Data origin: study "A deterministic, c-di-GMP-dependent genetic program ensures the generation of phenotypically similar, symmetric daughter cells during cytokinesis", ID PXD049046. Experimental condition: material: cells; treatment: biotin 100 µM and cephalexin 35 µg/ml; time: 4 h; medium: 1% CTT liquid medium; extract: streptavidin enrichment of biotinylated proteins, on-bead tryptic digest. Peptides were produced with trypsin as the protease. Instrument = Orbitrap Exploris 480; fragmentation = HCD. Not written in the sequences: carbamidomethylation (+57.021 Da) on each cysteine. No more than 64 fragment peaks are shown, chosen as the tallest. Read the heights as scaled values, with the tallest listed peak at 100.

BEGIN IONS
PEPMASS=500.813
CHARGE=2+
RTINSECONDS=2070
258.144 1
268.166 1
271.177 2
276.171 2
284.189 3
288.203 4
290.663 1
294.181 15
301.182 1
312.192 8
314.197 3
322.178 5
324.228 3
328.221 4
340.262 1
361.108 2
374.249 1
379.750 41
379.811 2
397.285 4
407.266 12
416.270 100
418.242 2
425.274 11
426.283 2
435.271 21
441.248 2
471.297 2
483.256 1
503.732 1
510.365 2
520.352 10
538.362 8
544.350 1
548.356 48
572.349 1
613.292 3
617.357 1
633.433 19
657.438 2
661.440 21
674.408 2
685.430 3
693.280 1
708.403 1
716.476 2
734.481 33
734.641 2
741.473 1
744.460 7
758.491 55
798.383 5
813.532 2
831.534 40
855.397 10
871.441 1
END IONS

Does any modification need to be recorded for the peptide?
Modifications to report: none.

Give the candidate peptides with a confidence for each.
ELPLLFIR
Certainty: 99%

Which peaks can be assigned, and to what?
758.491 y6 | 548.356 y4 | 379.750 y6^2 | 661.440 y5 | 435.271 y3 | 312.192 a3 | 322.178 b3-18 | 288.203 y2 | 324.228 LPL internal | 271.177 y2-17 | 418.242 y3-17 | 471.297 PLLF internal | 741.473 y6-17

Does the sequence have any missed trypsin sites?
Zero.

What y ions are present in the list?
y2, y3, y4, y5 and y6.

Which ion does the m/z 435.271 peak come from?
m/z 435.271 represents y3, namely the last 3 residues (FIR), charge 1+.

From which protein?
Histidine phosphatase (BHS09_23675, A0AAE6G318), residues 5 to 12; number of other genes with the same peptide: 1.